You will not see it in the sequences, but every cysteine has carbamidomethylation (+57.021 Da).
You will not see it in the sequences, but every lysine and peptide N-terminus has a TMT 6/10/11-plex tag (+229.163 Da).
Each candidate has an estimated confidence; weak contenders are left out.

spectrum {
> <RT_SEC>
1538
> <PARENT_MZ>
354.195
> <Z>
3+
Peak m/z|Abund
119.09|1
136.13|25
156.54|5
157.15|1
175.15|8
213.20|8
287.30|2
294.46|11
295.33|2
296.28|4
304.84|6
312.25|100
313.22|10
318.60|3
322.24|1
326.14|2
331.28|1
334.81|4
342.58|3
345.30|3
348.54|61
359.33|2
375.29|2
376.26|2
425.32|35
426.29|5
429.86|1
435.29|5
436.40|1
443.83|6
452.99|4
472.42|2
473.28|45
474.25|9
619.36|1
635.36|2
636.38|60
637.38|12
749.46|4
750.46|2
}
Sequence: YEGGIHR - probable, 95%
Modifications: only the fixed ones
Elemental formula: C44[13C]4H74N13[15N]O13
Calculated monoisotopic mass: 1059.5664 Da
Protein's organism: Homo sapiens
Residues whose order the peaks leave open: E2-G4
What each peak is: y1 175.15; y2 312.25; y2^2 156.54; y3 425.32; y3^2 213.20; y6^2 334.81; b4 636.38; b5 749.46; b5^2 375.29; b6^2 443.83; precursor-H2O^3 348.54; imm(Y) 136.13; y3 isotope 426.29; b4 isotope 637.38; b5 isotope 750.46

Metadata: The sample was sourced from Homo sapiens. Proteolysis: trypsin. Which instrument and fragmentation? Orbitrap Fusion Lumos and CID. The fragment scans are low resolution (about ±0.5 m/z).